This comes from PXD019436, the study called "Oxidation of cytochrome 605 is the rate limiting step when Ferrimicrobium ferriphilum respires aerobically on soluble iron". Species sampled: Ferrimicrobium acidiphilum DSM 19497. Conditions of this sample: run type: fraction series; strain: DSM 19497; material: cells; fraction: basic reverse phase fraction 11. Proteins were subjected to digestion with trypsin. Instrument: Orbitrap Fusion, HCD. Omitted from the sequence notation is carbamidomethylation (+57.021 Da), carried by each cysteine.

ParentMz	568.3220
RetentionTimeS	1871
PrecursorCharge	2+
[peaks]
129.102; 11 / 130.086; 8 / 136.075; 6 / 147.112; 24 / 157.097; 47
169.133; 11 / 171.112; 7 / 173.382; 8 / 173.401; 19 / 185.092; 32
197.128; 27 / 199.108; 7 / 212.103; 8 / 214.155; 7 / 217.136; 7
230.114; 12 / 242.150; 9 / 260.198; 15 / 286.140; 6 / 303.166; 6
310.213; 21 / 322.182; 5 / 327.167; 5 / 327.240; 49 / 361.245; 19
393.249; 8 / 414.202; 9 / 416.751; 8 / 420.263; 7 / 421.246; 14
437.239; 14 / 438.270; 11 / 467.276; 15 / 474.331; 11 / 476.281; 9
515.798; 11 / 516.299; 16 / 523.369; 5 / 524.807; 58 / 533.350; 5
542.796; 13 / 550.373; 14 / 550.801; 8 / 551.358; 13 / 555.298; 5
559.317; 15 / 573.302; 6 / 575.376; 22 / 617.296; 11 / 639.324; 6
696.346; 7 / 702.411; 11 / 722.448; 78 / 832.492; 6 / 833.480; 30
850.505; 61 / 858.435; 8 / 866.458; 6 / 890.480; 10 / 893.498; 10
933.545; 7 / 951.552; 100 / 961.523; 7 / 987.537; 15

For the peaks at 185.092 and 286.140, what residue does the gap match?
The two peaks differ by 101.048; this matches threonine (T), residue mass 101.048.

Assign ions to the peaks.
- y1-H2O, 129.102
- y1-NH3, 130.086
- y1, 147.112
- a2, 157.097
- internal-PT-CO, 171.112
- b2, 185.092
- internal-PT, 199.108
- internal-TQ-H2O, 212.103
- internal-TQ, 230.114
- y2, 260.198
- b3, 286.140
- internal-PTQ, 327.167
- y3, 361.245
- b4, 414.202
- y7-H2O++, 416.751
- y8-H2O++, 467.276
- y4, 474.331
- y8++, 476.281
- y9-H2O++, 515.798
- y9-NH3++, 516.299
- y9++, 524.807
- prec-H2O++, 559.317
- y5, 575.376
- y6, 722.448
- y7-H2O, 832.492
- y7-NH3, 833.480
- y7, 850.505
- b8-H2O, 858.435
- y8-H2O, 933.545
- y8, 951.552

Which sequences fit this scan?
{"SPTQFTLTLK": "very strong"}

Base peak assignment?
The signal at m/z 951.552 is annotated y8: the last 8 residues (TQFTLTLK), charge 1+.